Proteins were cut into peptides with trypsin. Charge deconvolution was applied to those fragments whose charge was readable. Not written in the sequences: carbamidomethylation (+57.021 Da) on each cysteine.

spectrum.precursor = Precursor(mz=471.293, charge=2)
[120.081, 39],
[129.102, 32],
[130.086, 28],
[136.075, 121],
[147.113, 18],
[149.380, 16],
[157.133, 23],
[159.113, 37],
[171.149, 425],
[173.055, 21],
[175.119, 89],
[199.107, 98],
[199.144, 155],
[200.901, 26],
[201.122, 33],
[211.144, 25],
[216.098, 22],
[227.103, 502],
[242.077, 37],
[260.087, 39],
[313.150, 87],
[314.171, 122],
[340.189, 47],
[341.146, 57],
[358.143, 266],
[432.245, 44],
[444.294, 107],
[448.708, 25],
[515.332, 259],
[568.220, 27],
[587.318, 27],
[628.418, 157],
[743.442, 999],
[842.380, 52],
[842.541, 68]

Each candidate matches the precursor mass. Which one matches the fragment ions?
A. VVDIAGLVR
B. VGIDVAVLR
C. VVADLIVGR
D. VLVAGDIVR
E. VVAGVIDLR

A.

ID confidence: 99%
Ion assignments:
- a2, 171.149
- y1, 175.119
- b2, 199.144
- b3, 314.171
- y4, 444.294
- y5, 515.332
- y6, 628.418
- y7, 743.442